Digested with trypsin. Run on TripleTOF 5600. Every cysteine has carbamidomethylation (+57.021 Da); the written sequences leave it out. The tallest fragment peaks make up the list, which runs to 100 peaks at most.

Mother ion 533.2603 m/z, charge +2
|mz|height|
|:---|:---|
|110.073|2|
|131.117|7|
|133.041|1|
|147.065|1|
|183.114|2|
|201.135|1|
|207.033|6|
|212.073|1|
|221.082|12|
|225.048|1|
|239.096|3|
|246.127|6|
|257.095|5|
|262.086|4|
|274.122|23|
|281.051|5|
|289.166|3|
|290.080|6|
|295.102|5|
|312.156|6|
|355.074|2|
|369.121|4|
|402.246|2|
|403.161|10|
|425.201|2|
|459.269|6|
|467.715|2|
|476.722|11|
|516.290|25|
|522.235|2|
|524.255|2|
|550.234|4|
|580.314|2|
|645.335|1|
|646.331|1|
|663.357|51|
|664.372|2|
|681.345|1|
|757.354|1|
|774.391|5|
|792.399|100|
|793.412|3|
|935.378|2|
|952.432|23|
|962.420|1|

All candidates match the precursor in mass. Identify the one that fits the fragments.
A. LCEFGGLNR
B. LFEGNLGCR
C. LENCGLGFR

It's A: LCEFGGLNR.

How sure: almost certain, 99%
Annotation: a2 246.13; int(CE-28) 262.09; b2 274.12; y2 289.17; int(CE) 290.08; y3 402.25; b3 403.16; y4 459.27; y8-18(2+) 467.72; y8(2+) 476.72; y5 516.29; a4 522.24; p-18(2+) 524.26; b4 550.23; y6-17 646.33; y6 663.36; y7-18 774.39; y7 792.40; y8 952.43